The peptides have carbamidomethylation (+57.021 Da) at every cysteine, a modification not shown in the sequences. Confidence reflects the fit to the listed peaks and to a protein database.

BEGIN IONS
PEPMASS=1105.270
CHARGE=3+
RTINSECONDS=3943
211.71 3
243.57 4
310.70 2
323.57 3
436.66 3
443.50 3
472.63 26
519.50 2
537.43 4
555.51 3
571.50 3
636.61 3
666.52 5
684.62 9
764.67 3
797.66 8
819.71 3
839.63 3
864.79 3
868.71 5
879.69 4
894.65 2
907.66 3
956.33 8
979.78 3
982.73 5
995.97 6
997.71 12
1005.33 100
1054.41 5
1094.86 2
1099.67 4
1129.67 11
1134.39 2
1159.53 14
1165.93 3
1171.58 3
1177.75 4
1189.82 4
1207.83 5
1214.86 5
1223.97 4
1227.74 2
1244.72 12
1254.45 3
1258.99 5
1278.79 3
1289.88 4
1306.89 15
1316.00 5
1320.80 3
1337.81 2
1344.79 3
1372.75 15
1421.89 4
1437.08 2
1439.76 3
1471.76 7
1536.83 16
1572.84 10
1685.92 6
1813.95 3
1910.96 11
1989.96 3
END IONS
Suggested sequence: TVNQKLLAEPLVPPQLTVKDFYMTDPISR (99%)
Mods: none | Calculated mass: 3312.7792 Da | Cleavages seen: 20 of 28 | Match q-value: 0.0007 | From protein: NADH-ubiquinone oxidoreductase 75 kDa subunit, mitochondrial (NDUFS1, A0ABM5EMY0) | Organism: Pogona vitticeps | Precursor neutral mass: 3312.788 Da | Order not fixed by the main ion series: T1-Q4, M23-D25, P26-R29
Peak assignments: 472.63 [y4], 1306.89 [b12], 1372.75 [y11], 1159.53 [y20(2+)], 1244.72 [y10], 997.71 [b9], 1129.67 [y9], 1910.96 [y16], 1572.84 [y13], 684.62 [b6], 956.33 [y16(2+)], 797.66 [b7], 1471.76 [y12], 1685.92 [y14], 1207.83 [b11], 982.73 [y8], 666.52 [b6-H2O], 1054.41 [y18(2+)], 1316.00 [y23(2+)], 868.71 [b8], 1214.86 [y21-H2O(2+)], 1289.88 [b12-NH3], 1223.97 [y21(2+)], 1189.82 [b11-H2O], 1421.89 [b25(2+)], 1099.67 [precursor-H2O(3+)], 1813.95 [y15], 443.50 [b4], 907.66 [y15(2+)], 979.78 [b9-H2O], 819.71 [y7], 571.50 [b5], 1094.86 [b10], 1227.74 [y10-NH3]

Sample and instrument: Species of origin: Pogona vitticeps. Proteolysis was carried out with trypsin. What were the spectra measured on? Orbitrap Fusion Lumos. The fragment scans are low resolution (about ±0.5 m/z).